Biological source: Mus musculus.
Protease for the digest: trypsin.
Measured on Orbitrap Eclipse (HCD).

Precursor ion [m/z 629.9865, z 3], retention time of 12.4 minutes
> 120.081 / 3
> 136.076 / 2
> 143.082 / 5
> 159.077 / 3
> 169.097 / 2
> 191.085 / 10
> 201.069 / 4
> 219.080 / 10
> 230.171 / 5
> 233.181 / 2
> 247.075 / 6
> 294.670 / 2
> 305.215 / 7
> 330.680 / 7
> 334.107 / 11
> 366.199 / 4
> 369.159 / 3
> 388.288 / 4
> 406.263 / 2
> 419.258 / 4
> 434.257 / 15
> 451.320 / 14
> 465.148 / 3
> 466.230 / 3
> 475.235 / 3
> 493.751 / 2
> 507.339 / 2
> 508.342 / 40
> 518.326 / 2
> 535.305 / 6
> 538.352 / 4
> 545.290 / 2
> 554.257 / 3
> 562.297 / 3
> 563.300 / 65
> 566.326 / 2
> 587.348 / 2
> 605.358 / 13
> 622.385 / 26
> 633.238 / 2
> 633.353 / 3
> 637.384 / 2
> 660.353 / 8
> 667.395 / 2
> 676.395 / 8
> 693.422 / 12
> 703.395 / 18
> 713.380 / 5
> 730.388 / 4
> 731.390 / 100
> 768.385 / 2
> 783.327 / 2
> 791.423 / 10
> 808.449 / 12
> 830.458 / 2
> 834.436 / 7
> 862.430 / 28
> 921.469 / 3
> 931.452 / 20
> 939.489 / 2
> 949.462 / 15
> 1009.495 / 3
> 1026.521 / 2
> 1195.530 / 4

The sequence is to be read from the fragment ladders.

For precursor m/z 629.9865 and charge 3+: neutral mass 1886.938 Da.

y ions, from the C-terminus, starting at water plus a proton (19.018):
y1 451.320: +432.302 = K(+304.21)
y2 508.342: +57.022 = G
y3 622.385: +114.043 = N
y4 693.422: +71.037 = A
y5 808.449: +115.027 = D
y6 939.489: +131.040 = M
y7 1026.521: +87.032 = S
Subtract the last y ion from the whole peptide (MH+): 861.42 = a gap of unknown composition

b fragments, read from the N-terminus, starting with one proton (1.007):
b1 434.257: +433.250 = E with the terminal +304.21
b2 563.300: +129.043 = E
b3 660.353: +97.053 = P
b4 731.390: +71.037 = A
b5 862.430: +131.040 = M
b6 949.462: +87.032 = S
b8 1195.530: +246.068 = a gap that fits D + M (order open)

For the matched peptide, (+304.21)-EEPAMSMDANGK(+304.21), the calculated mass is 1886.936 Da.

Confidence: firm, 99%
Identified fragments: internal-PA = 169.097, internal-MS-CO = 191.085, internal-MS-H2O = 201.069, internal-MS = 219.080, internal-MD = 247.075, intact tag = 305.215, internal-SMD = 334.107, a1 = 406.263, b1 = 434.257, y1 = 451.320, internal-MSMD = 465.148, y2 = 508.342, a2 = 535.305, b2-H2O = 545.290, b2 = 563.300, y3-NH3 = 605.358, y3 = 622.385, internal-PAMSMD = 633.238, b3 = 660.353, y4-NH3 = 676.395, y4 = 693.422, a4 = 703.395, b4-H2O = 713.380, b4 = 731.390, y5-NH3 = 791.423, y5 = 808.449, a5 = 834.436, b5 = 862.430, a6 = 921.469, b6-H2O = 931.452, y6 = 939.489, b6 = 949.462, y7-NH3 = 1009.495, y7 = 1026.521, b8 = 1195.530